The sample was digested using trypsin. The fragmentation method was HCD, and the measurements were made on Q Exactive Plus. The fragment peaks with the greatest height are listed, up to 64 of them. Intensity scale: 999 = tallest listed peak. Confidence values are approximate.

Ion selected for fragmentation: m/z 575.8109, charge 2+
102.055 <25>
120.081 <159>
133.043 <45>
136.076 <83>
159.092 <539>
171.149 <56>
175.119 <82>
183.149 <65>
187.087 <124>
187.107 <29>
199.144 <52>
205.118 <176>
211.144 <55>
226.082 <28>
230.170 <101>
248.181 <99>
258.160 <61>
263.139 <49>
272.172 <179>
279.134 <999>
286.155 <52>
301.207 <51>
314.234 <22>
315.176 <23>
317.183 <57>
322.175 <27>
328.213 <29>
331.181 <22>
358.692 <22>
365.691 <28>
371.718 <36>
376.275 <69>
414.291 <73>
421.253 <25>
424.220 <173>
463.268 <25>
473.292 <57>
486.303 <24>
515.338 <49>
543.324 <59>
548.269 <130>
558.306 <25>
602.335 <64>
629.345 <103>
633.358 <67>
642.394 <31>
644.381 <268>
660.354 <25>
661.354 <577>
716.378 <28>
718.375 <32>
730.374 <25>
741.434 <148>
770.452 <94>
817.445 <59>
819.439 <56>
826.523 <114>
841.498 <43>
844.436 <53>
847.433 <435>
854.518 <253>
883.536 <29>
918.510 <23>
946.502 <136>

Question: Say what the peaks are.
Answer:
205.118	y2 +VS
548.269	b3 +(tmt)-GC(cam)T
661.354	b4 +I
847.433	b5 +W
946.502	b6 +V
187.107	y2-18
633.358	a4
819.439	a5
918.510	a6
133.043	immonium C(cam)
159.092	immonium W
230.170	cleaved tag

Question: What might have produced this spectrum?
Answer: (tmt)-GC(cam)TIWVVS 90%

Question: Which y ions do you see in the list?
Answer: y2.

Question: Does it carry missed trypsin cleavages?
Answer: No.

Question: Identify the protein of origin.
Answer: Universal stress protein (E8L03_20080, A0ABX6NN17), residues 157 to 164 (not unique: other genes encoding it, 1).